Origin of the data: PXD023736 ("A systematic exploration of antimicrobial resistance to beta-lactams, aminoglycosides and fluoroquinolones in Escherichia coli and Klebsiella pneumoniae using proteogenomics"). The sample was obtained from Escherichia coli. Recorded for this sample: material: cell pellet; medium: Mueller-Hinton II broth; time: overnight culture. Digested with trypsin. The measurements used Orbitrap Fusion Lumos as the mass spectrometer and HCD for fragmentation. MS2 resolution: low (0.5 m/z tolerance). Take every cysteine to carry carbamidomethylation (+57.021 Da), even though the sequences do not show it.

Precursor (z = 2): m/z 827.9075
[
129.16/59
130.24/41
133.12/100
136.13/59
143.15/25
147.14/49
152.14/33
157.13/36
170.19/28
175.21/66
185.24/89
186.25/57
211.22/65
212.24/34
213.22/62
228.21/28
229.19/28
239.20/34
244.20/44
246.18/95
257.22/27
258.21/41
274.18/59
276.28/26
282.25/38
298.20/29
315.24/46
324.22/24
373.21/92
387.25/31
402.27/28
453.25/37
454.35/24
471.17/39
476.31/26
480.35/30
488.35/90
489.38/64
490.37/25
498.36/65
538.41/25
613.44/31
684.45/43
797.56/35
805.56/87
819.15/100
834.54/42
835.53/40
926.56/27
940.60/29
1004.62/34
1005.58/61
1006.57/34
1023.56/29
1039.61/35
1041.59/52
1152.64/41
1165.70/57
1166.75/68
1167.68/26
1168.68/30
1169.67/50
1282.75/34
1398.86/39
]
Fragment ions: [(129.16, "y1-H2O"), (147.14, "y1"), (276.28, "y2"), (298.20, "b3-NH3"), (315.24, "b3"), (402.27, "y7²⁺"), (471.17, "y8²⁺"), (476.31, "y4"), (819.15, "prec-H2O²⁺"), (940.60, "y8")]
Candidate: ANELTWHDVLAEEK
Estimated probability: 98%
Other possibilities: none
Chemical formula: C73H111N19O25; Share of listed intensity explained: 15%; Species: Escherichia coli; Observed mass: 1653.800 Da; Residues whose order the peaks leave open: A1-E3, L4-W6, D8-L10, A11-E12